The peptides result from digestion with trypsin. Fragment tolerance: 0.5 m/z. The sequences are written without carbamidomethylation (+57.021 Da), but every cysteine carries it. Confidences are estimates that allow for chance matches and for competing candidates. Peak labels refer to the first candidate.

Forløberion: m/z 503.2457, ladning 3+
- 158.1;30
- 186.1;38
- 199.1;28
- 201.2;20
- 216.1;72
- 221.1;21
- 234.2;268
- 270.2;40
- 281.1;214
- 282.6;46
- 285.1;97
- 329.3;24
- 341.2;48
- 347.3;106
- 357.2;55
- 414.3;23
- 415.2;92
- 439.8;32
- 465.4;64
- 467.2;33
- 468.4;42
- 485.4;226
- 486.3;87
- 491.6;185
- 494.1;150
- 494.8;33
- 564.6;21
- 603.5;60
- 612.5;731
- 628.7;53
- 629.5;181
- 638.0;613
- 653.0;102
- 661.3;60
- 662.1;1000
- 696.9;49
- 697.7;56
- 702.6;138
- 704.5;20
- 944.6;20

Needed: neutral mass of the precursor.
That works out to 1506.715 Da: (m/z − 1.00728) × 3.

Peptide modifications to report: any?
None.

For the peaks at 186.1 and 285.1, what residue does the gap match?
Peak-to-peak difference 99.0; matches valine (V), residue mass 99.1.

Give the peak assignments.
m/z 158.1: a2
m/z 186.1: b2
m/z 216.1: y2-H2O
m/z 234.2: y2
m/z 282.6: y5²⁺
m/z 285.1: b3
m/z 415.2: b8²⁺
m/z 439.8: y8²⁺
m/z 465.4: y13³⁺
m/z 603.5: y11-H2O²⁺
m/z 612.5: y11²⁺
m/z 638.0: b12²⁺
m/z 653.0: y12-H2O²⁺
m/z 661.3: y6-H2O
m/z 662.1: y12²⁺
m/z 944.6: b9

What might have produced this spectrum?
NAVTEDKADSKDSK [99%]

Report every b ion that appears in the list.
b2, b3, b8, b9 and b12.